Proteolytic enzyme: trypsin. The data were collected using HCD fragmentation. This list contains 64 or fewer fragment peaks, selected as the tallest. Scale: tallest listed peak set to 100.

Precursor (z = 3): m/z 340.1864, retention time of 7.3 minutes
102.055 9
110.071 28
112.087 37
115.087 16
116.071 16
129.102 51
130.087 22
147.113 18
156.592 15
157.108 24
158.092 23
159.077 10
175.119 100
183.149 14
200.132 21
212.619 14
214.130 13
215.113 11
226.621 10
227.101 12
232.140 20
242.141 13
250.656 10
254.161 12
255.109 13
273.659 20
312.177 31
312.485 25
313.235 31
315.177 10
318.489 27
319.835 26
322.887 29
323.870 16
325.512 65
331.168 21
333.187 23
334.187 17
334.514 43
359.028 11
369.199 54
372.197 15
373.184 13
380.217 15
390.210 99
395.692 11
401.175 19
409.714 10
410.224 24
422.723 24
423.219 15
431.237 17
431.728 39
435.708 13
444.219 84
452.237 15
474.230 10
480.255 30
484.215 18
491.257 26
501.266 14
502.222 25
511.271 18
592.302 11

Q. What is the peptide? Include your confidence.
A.
1) RRNTTGTGR: 0.99

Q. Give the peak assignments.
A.
mz,ion
175.119,y1
390.210,y4
334.514,parent-NH3(3+)
431.728,y8(2+)
112.087,R-NH3 immonium
491.257,y5
410.224,b3-NH3
422.723,b8(2+)
157.108,b2(2+)
333.187,y3
158.092,y1-NH3
232.140,y2
511.271,b4-NH3
334.187,parent-H2O(3+)
423.219,y8-NH3(2+)
372.197,y4-H2O
373.184,y4-NH3
214.130,b3(2+)
592.302,y6
215.113,y2-NH3
474.230,y5-NH3
315.177,b5(2+)

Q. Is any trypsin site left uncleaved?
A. The peptide has 2, after R1 and R2.

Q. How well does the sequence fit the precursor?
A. That is an error of -5.3 ppm, since the calculated m/z is 340.1882.

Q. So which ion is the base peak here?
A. The ion y1 accounts for m/z 175.119: the last residue (R), charge 1+.

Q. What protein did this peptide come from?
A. Large ribosomal subunit protein eL37 (RPL37, P61927), residues 55 to 63.